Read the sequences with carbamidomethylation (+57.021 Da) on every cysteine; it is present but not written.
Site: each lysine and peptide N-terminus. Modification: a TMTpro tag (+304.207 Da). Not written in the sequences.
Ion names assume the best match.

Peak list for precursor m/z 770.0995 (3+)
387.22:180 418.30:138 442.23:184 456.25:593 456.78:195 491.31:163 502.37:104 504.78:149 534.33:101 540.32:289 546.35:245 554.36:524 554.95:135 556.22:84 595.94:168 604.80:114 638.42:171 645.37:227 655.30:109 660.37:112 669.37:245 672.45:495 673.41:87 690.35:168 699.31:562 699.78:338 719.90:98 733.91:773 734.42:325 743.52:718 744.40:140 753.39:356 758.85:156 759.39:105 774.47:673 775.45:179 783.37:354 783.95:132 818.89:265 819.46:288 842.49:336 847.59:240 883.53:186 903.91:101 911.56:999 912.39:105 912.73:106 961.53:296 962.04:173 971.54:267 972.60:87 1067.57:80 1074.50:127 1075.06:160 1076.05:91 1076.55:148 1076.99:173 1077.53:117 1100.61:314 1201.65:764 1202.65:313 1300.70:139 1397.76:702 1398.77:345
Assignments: b5 = 911.56, b10^2+ = 733.91, y11 = 1201.65, y7 = 743.52, y13 = 1397.76, b4 = 774.47, b5^2+ = 456.25, y13^2+ = 699.31, b7^2+ = 554.36, y6 = 672.45, b11^2+ = 783.37, y13 iso1 = 1398.77, y8 = 842.49, y10 = 1100.61, y11 iso1 = 1202.65, b15^2+ = 961.53, y9 = 971.54, b12^2+ = 818.89, b2 = 546.35, b9^2+ = 669.37, b13^2+ = 847.59, b3 = 645.37, a5 = 883.53, y3 = 387.22, b4 iso1 = 775.45, b6^2+ = 504.78, y7 iso1 = 744.40, y12 = 1300.70, b1 = 418.30, b8^2+ = 604.80, b9-H2O^2+ = 660.37, b5 iso1 = 912.39, y4 = 502.37, b14^2+ = 903.91, y6 iso1 = 673.41, y9 iso1 = 972.60, b17^2+ = 1067.57
Best match: LQVEHPVTEEVAGIDLVR (0.99)
Calculated monoisotopic mass: 2307.2759 Da
Precursor error: +0.3 ppm
Matched intensity: 72%
Bonds covered: 16 of 17
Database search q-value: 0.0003

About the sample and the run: This sample is of Streptomyces formicae origin. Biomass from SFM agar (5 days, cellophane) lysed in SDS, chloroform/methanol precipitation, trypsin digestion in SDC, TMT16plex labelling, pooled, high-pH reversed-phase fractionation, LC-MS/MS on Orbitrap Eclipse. Experimental condition: material: whole-cell biomass; medium: SFM agar; time: 5 days growth. Proteolysis: trypsin. Spectra from Orbitrap Eclipse, fragmentation method CID. Low-resolution MS/MS; allow 0.5 m/z on fragment masses.